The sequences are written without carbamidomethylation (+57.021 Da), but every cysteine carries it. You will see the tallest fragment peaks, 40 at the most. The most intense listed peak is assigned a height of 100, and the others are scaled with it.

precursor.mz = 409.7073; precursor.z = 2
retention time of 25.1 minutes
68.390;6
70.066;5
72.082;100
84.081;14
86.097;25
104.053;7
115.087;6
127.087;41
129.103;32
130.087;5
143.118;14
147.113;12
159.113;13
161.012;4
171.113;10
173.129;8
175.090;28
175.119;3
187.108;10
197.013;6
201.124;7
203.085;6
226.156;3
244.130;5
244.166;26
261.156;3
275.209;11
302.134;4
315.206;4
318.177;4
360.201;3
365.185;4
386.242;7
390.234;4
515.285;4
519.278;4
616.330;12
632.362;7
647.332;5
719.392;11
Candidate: AMTEAAPK [99%]
Molecular formula: C34H59N9O12S
Theoretical neutral mass: 817.4004 Da
Error: -0.4 ppm
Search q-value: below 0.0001
Order not fixed by the main ion series: A1-M2
Fragment assignments: 129.10: y1-H2O+, 175.09: a2+, 244.17: y2+, 84.08: Imm-K-NH3, 616.33: y6+, 147.11: y1+, 104.05: Imm-M, 386.24: y4+, 203.09: b2+, 130.09: y1-NH3+, 70.07: Imm-P, 515.29: y5+, 302.13: internal-TEA, 365.19: y7-H2O++, 315.21: y3+, 226.16: y2-H2O+
Further peaks fit a co-eluting peptide: VSIEDKK [z=2] - 187.11: b2+, 275.21: y2+, 390.23: y3+, 519.28: y4+, 632.36: y5+, 719.39: y6+

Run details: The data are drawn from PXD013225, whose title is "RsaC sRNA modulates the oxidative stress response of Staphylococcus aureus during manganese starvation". The sample material stems from Staphylococcus aureus. Sample details: material: cytoplasmic proteins; method: label-free nanoLC-MS/MS. The protein sample was treated with trypsin for digestion.